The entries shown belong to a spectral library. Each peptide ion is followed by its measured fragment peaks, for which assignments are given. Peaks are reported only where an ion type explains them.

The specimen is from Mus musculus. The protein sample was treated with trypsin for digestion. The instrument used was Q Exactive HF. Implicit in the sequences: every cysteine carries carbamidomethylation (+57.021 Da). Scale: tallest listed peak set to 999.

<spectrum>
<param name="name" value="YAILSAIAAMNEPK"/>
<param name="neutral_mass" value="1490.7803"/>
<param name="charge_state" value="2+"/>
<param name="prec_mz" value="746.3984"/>
<ions>
  <peak productMz="102.055" h="25" assignment="imm. E"/>
  <peak productMz="129.103" h="205" assignment="y1-18"/>
  <peak productMz="130.087" h="40" assignment="y1-17"/>
  <peak productMz="136.076" h="540" assignment="imm. Y"/>
  <peak productMz="147.113" h="134" assignment="y1"/>
  <peak productMz="157.134" h="89" assignment="int(AI-28)"/>
  <peak productMz="173.128" h="175" assignment="int(LS-28)"/>
  <peak productMz="183.113" h="39" assignment="int(LS-18)"/>
  <peak productMz="185.128" h="100" assignment="int(AI)"/>
  <peak productMz="199.181" h="177" assignment="int(IL-28)"/>
  <peak productMz="201.124" h="219" assignment="int(LS)"/>
  <peak productMz="207.113" h="501" assignment="a2"/>
  <peak productMz="226.082" h="48" assignment="int(NE-18)"/>
  <peak productMz="226.155" h="95" assignment="y2-18"/>
  <peak productMz="227.176" h="111" assignment="int(IL)"/>
  <peak productMz="235.108" h="999" assignment="b2"/>
  <peak productMz="244.093" h="49" assignment="int(NE)"/>
  <peak productMz="244.166" h="457" assignment="y2"/>
  <peak productMz="246.091" h="27" assignment="int(MN)"/>
  <peak productMz="254.150" h="128" assignment="int(LSA-18)"/>
  <peak productMz="256.166" h="50" assignment="int(AIA)"/>
  <peak productMz="272.161" h="105" assignment="int(LSA)"/>
  <peak productMz="343.196" h="45" assignment="int(SAIA)"/>
  <peak productMz="348.192" h="266" assignment="b3"/>
  <peak productMz="355.199" h="164" assignment="y3-18"/>
  <peak productMz="385.248" h="56" assignment="int(AILS)"/>
  <peak productMz="388.162" h="29" assignment="int(AAMN)"/>
  <peak productMz="470.224" h="45" assignment="y4-17"/>
  <peak productMz="487.248" h="122" assignment="y4"/>
  <peak productMz="618.290" h="152" assignment="y5"/>
  <peak productMz="689.332" h="270" assignment="y6"/>
  <peak productMz="760.368" h="383" assignment="y7"/>
  <peak productMz="856.425" h="34" assignment="y8-17"/>
  <peak productMz="873.455" h="167" assignment="y8"/>
  <peak productMz="944.485" h="126" assignment="y9"/>
  <peak productMz="1031.520" h="248" assignment="y10"/>
  <peak productMz="1144.606" h="61" assignment="y11"/>
</ions>
</spectrum>
Certainty: very strong

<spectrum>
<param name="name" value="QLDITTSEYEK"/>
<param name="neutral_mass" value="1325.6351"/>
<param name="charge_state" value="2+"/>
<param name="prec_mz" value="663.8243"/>
<ions>
  <peak productMz="101.071" h="250" assignment="a1"/>
  <peak productMz="102.055" h="201" assignment="imm. E"/>
  <peak productMz="129.102" h="855" assignment="y1-18"/>
  <peak productMz="130.086" h="512" assignment="y1-17"/>
  <peak productMz="136.076" h="999" assignment="imm. Y"/>
  <peak productMz="147.113" h="599" assignment="y1"/>
  <peak productMz="214.155" h="382" assignment="a2"/>
  <peak productMz="224.140" h="171" assignment="b2-18"/>
  <peak productMz="225.123" h="303" assignment="b2-17"/>
  <peak productMz="242.149" h="192" assignment="b2"/>
  <peak productMz="258.144" h="261" assignment="y2-18"/>
  <peak productMz="276.156" h="87" assignment="y2"/>
  <peak productMz="339.167" h="379" assignment="b3-18"/>
  <peak productMz="357.176" h="74" assignment="b3"/>
  <peak productMz="439.217" h="338" assignment="y3"/>
  <peak productMz="554.275" h="74" assignment="b5-17"/>
  <peak productMz="655.290" h="228" assignment="y5"/>
  <peak productMz="756.333" h="121" assignment="y6"/>
  <peak productMz="857.383" h="503" assignment="y7"/>
  <peak productMz="870.426" h="93" assignment="b8-18"/>
</ions>
</spectrum>
Certainty: very strong